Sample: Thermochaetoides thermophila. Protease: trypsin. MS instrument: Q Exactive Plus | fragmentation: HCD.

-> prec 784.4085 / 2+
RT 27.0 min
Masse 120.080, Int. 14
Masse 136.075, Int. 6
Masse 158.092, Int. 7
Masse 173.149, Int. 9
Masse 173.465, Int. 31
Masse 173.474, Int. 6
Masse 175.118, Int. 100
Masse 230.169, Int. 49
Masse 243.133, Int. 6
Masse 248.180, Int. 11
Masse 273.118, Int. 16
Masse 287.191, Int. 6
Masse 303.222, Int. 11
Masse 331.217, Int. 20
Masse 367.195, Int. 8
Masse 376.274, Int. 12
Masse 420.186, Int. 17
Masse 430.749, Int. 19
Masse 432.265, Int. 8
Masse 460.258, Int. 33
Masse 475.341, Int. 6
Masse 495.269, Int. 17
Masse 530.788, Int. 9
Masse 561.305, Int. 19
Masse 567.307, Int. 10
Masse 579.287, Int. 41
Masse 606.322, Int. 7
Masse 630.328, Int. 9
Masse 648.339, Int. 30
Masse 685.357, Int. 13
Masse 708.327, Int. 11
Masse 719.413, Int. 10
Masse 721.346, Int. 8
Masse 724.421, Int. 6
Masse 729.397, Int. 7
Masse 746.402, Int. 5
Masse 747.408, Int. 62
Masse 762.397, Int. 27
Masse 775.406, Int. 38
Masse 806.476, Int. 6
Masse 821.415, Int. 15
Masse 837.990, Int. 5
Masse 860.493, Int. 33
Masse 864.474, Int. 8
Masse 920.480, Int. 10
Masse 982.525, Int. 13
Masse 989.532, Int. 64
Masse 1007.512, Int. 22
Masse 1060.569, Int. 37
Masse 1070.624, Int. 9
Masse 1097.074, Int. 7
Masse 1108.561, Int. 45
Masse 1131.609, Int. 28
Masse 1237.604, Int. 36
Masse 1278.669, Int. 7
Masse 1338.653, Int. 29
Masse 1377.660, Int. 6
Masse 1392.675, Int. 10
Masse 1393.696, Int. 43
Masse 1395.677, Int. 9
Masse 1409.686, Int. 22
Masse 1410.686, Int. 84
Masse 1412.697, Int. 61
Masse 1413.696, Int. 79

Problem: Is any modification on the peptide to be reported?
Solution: Yes, it carries a TMT 6/10/11-plex tag on the N-terminus.

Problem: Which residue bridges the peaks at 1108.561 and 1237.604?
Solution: Measured gap 129.043 versus residue mass 129.043: a match to glutamate (E).

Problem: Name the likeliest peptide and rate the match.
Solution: (+229.16)-TETSVIEAAFDR
Estimated probability: 0.99
Other candidates: none

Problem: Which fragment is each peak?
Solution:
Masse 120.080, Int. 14 [F immonium]
Masse 136.075, Int. 6 [?]
Masse 158.092, Int. 7 [y1-NH3]
Masse 173.149, Int. 9 [?]
Masse 173.465, Int. 31 [?]
Masse 173.474, Int. 6 [?]
Masse 175.118, Int. 100 [y1]
Masse 230.169, Int. 49 [cleaved tag]
Masse 243.133, Int. 6 [internal IE]
Masse 248.180, Int. 11 [?]
Masse 273.118, Int. 16 [y2-NH3]
Masse 287.191, Int. 6 [?]
Masse 303.222, Int. 11 [a1]
Masse 331.217, Int. 20 [b1]
Masse 367.195, Int. 8 [?]
Masse 376.274, Int. 12 [?]
Masse 420.186, Int. 17 [y3-NH3]
Masse 430.749, Int. 19 [?]
Masse 432.265, Int. 8 [a2]
Masse 460.258, Int. 33 [b2]
Masse 475.341, Int. 6 [?]
Masse 495.269, Int. 17 [?]
Masse 530.788, Int. 9 [?]
Masse 561.305, Int. 19 [b3]
Masse 567.307, Int. 10 [?]
Masse 579.287, Int. 41 [y5]
Masse 606.322, Int. 7 [?]
Masse 630.328, Int. 9 [b4-H2O]
Masse 648.339, Int. 30 [b4]
Masse 685.357, Int. 13 [?]
Masse 708.327, Int. 11 [y6]
Masse 719.413, Int. 10 [a5]
Masse 721.346, Int. 8 [?]
Masse 724.421, Int. 6 [?]
Masse 729.397, Int. 7 [b5-H2O]
Masse 746.402, Int. 5 [?]
Masse 747.408, Int. 62 [b5]
Masse 762.397, Int. 27 [?]
Masse 775.406, Int. 38 [parent-H2O^2]
Masse 806.476, Int. 6 [?]
Masse 821.415, Int. 15 [y7]
Masse 837.990, Int. 5 [?]
Masse 860.493, Int. 33 [b6]
Masse 864.474, Int. 8 [?]
Masse 920.480, Int. 10 [y8]
Masse 982.525, Int. 13 [?]
Masse 989.532, Int. 64 [b7]
Masse 1007.512, Int. 22 [y9]
Masse 1060.569, Int. 37 [b8]
Masse 1070.624, Int. 9 [?]
Masse 1097.074, Int. 7 [?]
Masse 1108.561, Int. 45 [y10]
Masse 1131.609, Int. 28 [b9]
Masse 1237.604, Int. 36 [y11]
Masse 1278.669, Int. 7 [b10]
Masse 1338.653, Int. 29 [?]
Masse 1377.660, Int. 6 [?]
Masse 1392.675, Int. 10 [?]
Masse 1393.696, Int. 43 [b11]
Masse 1395.677, Int. 9 [?]
Masse 1409.686, Int. 22 [?]
Masse 1410.686, Int. 84 [?]
Masse 1412.697, Int. 61 [?]
Masse 1413.696, Int. 79 [?]

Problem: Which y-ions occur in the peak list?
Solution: y1, y5, y6, y7, y8, y9, y10 and y11.

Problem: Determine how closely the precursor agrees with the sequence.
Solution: Calculated m/z 784.4119 implies an error of -4.3 ppm.